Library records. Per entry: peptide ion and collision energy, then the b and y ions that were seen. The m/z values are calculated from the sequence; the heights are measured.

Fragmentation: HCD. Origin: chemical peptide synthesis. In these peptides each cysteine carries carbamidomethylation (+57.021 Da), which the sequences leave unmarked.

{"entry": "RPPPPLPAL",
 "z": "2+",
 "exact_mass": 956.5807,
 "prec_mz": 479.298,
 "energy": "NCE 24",
 "mz_array": [658.404,300.192,378.232,413.750,826.493,254.161,704.434,273.163,132.102,329.705,224.637,203.139,607.381,351.214,448.267,413.276,510.329,545.319],
 "intensity_array": [100,63,18,11,10,7,5,4,4,4,2,1,1,1,1,1,1,1],
 "annotation": ["b6","y3","b7 2+","b8 2+","b8","b2","y7","b5 2+","y1","b6 2+","b4 2+","y2","y6","b3","b4","y4","y5","b5"]}

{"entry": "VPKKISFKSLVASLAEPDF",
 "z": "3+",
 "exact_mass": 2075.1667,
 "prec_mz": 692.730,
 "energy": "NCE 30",
 "mz_array": [378.166,850.011,166.086,785.490,281.113,749.971,693.429,649.913,614.395,956.051,566.402,325.223,197.128,453.318,564.861,507.209,1227.782,653.434,1128.714,1298.819,928.598,508.319,1015.630,1385.851,1498.936,464.803],
 "intensity_array": [100,33,23,19,16,13,8,5,5,4,4,4,3,3,3,2,2,2,1,1,1,1,1,1,1,1],
 "annotation": ["y3","b16 2+","y1","b15 2+","y2","b14 2+","b13 2+","b12 2+","b11 2+","b18 2+","b5","b3","b2","b4","b10 2+","y4","b11","b6","b10","b12","b8","b9 2+","b9","b13","b14","b8 2+"]}

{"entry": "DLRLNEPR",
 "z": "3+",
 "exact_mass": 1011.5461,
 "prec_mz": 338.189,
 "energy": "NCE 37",
 "mz_array": [272.172,175.119,385.219,515.257,612.346,392.725,628.341,498.303,136.589,401.214,229.118,449.267,193.113],
 "intensity_array": [100,60,25,7,6,6,5,5,4,4,2,2,2],
 "annotation": ["y2","y1","b3","y4","b5","y6 2+","y5","b4","y2 2+","y3","b2","y7 2+","b3 2+"]}

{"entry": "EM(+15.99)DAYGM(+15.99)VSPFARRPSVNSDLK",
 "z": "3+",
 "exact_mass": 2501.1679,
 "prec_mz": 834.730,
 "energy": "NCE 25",
 "mz_array": [260.197,1121.996,938.989,1020.520,147.113,1056.039,1178.538,392.112,277.085,463.149,859.452,787.426,836.960],
 "intensity_array": [100,62,34,25,23,15,10,10,8,7,6,6,5],
 "annotation": ["y2","b20 2+","y17 2+","y18 2+","y1","y19 2+","b21 2+","b3","b2","b4","y8","y14 2+","y15 2+"]}

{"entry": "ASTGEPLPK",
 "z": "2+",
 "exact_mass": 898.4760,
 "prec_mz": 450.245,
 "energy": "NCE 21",
 "mz_array": [741.414,371.211,640.366,159.076,454.302,414.727,147.113,244.166,656.325,828.446],
 "intensity_array": [100,73,70,60,49,41,27,25,13,12],
 "annotation": ["y7","y7 2+","y6","b2","y4","y8 2+","y1","y2","b7","y8"]}

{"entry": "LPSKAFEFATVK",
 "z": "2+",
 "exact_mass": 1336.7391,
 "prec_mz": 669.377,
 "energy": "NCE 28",
 "mz_array": [612.835,912.483,1127.609,841.445,564.308,211.144,147.113,426.271,520.792,497.308,694.377,246.181,1040.578,565.334,347.229,1092.572,298.176,1224.662,1191.641,773.419,991.525,546.790,418.266,644.377,920.488,496.266,596.324,460.747],
 "intensity_array": [100,26,18,16,16,10,9,9,8,7,6,6,6,6,5,5,5,4,4,4,3,3,3,3,1,1,1,1],
 "annotation": ["y11 2+","y8","y10","y7","y10 2+","b2","y1","b4","y9 2+","b5","y6","y2","y9","y5","y3","b10","b3","y11","b11","b7","b9","b10 2+","y4","b6","b8","b9 2+","b11 2+","b8 2+"]}

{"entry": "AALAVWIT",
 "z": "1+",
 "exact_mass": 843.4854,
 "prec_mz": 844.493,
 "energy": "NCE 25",
 "mz_array": [612.350,426.271,327.203,725.434,419.229,256.166,518.297,233.150,589.334,702.419,143.081],
 "intensity_array": [100,66,47,43,12,10,5,2,1,1,1],
 "annotation": ["b6","b5","b4","b7","y3","b3","y4","y2","y5","y6","b2"]}

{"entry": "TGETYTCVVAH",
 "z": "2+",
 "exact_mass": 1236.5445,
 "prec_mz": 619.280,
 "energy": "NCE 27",
 "mz_array": [686.329,950.440,849.392,288.119,159.076,585.281,156.077,227.114,326.182,389.167,425.251,1079.483,1136.504,552.230,475.724,425.200,343.668,540.245,653.278,912.377,568.756,813.308,1011.445,1082.482,293.144],
 "intensity_array": [100,75,72,63,56,42,36,35,29,26,14,11,9,8,5,4,4,2,2,2,2,1,1,1,1],
 "annotation": ["y6","y8","y7","b3","b2","y5","y1","y2","y3","b4","y4","y9","y10","b5","y8 2+","y7 2+","y6 2+","y9 2+","b6","b8","y10 2+","b7","b9","b10","y5 2+"]}

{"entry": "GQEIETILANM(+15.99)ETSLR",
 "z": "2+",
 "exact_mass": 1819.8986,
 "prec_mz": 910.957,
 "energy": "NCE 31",
 "mz_array": [1050.525,315.130,937.441,866.404,186.087,1264.657,1393.699,428.214,1163.609,175.119,658.304,771.388,1506.783,476.283,557.257],
 "intensity_array": [100,62,61,46,44,36,27,20,19,10,8,7,7,6,6],
 "annotation": ["y9","b3","y8","y7","b2","y11","y12","b4","y10","y1","b6","b7","y13","y4","b5"]}

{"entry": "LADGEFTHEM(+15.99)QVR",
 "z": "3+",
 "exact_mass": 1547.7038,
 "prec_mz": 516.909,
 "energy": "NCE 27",
 "mz_array": [682.799,718.317,625.285,185.128,532.253,815.383,678.324,458.719,916.431,596.774,408.195,300.155,549.281,175.119,1063.499,402.246,274.187,687.803,357.177],
 "intensity_array": [100,60,28,17,8,5,5,4,4,3,3,3,2,2,2,1,1,1,1],
 "annotation": ["y11 2+","y12 2+","y10 2+","b2","y8 2+","y6","y5","y7 2+","y7","y9 2+","y6 2+","b3","y4","y1","y8","y3","y2","b12 2+","b4"]}